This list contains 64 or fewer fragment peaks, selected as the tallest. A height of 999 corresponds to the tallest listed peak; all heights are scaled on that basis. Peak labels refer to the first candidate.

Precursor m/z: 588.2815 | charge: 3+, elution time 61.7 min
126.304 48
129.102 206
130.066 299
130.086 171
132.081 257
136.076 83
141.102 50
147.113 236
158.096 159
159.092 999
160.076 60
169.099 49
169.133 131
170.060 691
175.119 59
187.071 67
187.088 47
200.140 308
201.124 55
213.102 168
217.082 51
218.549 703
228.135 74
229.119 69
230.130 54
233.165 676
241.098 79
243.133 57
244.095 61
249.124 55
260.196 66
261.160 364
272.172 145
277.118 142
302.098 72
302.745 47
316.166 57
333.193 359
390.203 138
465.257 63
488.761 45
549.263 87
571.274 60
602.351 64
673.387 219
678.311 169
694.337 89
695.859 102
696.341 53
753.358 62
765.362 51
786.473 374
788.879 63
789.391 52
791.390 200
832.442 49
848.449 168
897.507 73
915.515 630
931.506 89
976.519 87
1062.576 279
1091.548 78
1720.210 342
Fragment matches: 147.113 y1, 333.193 y2, 549.263 y4, 678.311 y5, 791.390 y6, 976.519 y7, 488.761 y7²⁺, 1091.548 y8, 695.859 y11²⁺, 753.358 y12²⁺, 788.879 y13²⁺, 129.102 y1-H2O, 130.086 y1-NH3, 316.166 y2-NH3, 230.130 a2, 244.095 int(ADG), 302.098 int(DGE), 159.092 W immonium
Call: WADGEIDK(cam)IESEWK, 90%
Chemical formula: C79H115N19O27 | Calculated monoisotopic mass: 1761.8210 Da | Precursor mass error: +1.0 ppm | Intensity explained: 28% | Cleavages seen: 10 of 13 | Source protein: ATP synthase subunit b, mitochondrial (ATPsynB, Q94516) | Protein positions: 113-126 | Organism: Drosophila melanogaster | Neutral mass: 1761.823 Da | Order taken from the database: G4-I6, S11-E12

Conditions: The biological source of the sample is Drosophila melanogaster. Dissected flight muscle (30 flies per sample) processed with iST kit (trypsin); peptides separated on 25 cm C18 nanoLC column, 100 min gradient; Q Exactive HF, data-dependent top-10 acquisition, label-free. Recorded for this sample: material: flight muscle. Proteins were cut into peptides with trypsin. Instrument used: Q Exactive HF. Fragmentation used: HCD.